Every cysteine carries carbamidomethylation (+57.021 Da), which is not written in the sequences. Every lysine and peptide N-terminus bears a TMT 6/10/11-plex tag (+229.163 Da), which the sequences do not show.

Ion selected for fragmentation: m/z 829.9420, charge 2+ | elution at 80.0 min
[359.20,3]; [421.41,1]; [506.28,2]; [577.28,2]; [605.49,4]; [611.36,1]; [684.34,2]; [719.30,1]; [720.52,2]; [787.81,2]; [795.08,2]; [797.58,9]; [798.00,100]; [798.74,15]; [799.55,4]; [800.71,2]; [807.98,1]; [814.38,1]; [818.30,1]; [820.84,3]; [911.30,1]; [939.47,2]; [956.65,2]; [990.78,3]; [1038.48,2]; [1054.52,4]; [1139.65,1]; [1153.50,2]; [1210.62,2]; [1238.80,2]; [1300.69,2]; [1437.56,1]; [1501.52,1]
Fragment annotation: 1054.52: y(10), 1153.50: y(11) +V, 1300.69: y(12) +F, 359.20: b(1) +E, 506.28: b(2) +F, 605.49: b(3) +V, 939.47: b(7), 1038.48: b(8) +V, 1139.65: b(9) +T, 820.84: p-H2O++
Candidate: EFVGGGYVTVM(+15.99)VR
Estimated probability: 90%
Chemical formula: C72[13C]4H120N17[15N]O21S; Calculated monoisotopic mass: 1657.8701 Da; Precursor mass error: -0.4 ppm; Cleavages seen: 6 of 12; Order not fixed by the main ion series: G4-Y7, V10-R13

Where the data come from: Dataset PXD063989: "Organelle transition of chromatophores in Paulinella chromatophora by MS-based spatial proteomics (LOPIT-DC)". The sample analysed here came from Paulinella chromatophora. Spatial proteomics (LOPIT-DC) of the amoeba Paulinella chromatophora to map protein localisation, including the recently acquired photosynthetic chromatophore organelle. Four independent cultures were lysed and fractionated by differential ultracentrifugation into 10 fractions plus whole cell lysate, which were TMT-labelled and pooled per replicate. Sample conditions: material: cells; channels: 10 differential centrifugation fractions plus whole cell lysate. For digestion, trypsin was used. Mass spectrometer Orbitrap Fusion Lumos, fragmentation CID. Fragment tolerance: 0.5 m/z.